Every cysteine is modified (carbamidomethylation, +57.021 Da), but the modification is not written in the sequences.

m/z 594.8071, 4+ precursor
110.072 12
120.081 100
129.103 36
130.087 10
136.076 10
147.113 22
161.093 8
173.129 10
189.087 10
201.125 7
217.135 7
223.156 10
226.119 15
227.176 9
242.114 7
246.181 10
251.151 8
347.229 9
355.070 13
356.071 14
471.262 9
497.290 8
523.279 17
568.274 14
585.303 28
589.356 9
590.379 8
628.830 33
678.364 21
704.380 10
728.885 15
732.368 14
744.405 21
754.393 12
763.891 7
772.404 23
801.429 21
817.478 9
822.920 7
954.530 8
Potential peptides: {"DKGGINFTSTVSNTHLDLETVK": "confident, 99%"}
Mods: none
Neutral mass: 2375.199 Da
Order not fixed by the main ion series: K2-I5, S12-T14, L18-E19
Labelled peaks: 110.072 is Imm-H, 120.081 is Imm-F, 129.103 is y1-H2O, 130.087 is y1-NH3, 147.113 is y1, 161.093 is int TS-CO, 173.129 is int TV-CO, 189.087 is int TS, 201.125 is int TV, 223.156 is int HL-CO, 226.119 is b2-H2O, 246.181 is y2, 251.151 is int HL, 347.229 is y3, 471.262 is b5, 568.274 is b6-NH3, 585.303 is b6, 589.356 is y5, 628.830 is y11++, 678.364 is y12++, 704.380 is y6, 728.885 is y13++, 732.368 is b7, 754.393 is y21+++, 763.891 is y14-NH3++, 772.404 is y14++, 817.478 is y7, 822.920 is y15++, 954.530 is y8

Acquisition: Origin (species): Marchantia polymorpha. Digestion of the proteins employed trypsin. Instrument: Q Exactive, HCD.